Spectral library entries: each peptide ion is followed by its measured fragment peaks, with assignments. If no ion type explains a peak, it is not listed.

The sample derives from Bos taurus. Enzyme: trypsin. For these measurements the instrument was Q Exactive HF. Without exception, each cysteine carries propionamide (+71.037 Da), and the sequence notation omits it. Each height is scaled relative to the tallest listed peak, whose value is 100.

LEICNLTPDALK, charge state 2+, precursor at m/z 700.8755
102.055 : 18 (immonium E) | 129.102 : 23 (y1-H2O) | 130.087 : 26 (y1-NH3) | 147.113 : 45 (y1) | 215.139 : 58 (a2) |
228.134 : 18 (int. NL) | 243.134 : 100 (b2) | 260.143 : 14 (int. IC-CO) | 260.195 : 22 (y2) | 284.126 : 11 (int. PDA) |
288.138 : 14 (int. IC) | 331.234 : 16 (y3) | 356.218 : 11 (b3) | 417.181 : 11 (int. EIC) | 523.275 : 13 (y9 2+) |
543.313 : 67 (y5) | 644.360 : 37 (y6) | 757.444 : 27 (y7) | 854.466 : 11 (y8-NH3) | 871.485 : 39 (y8)
Certainty: 99%

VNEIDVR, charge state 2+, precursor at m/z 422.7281
72.081 : 72 (immonium V) | 84.045 : 21 (immonium E-H2O) | 86.097 : 100 (immonium L/I) | 87.056 : 6 (immonium N) | 88.040 : 8 (immonium D) |
102.055 : 13 (immonium E) | 175.119 : 28 (y1) | 197.092 : 6 (b2-NH3) | 214.119 : 9 (b2) | 274.187 : 43 (y2) |
343.160 : 4 (b3) | 371.203 : 5 (y3-H2O) | 389.214 : 8 (y3) | 484.282 : 4 (y4-H2O) | 502.297 : 5 (y4) |
631.341 : 8 (y5)
Certainty: 99%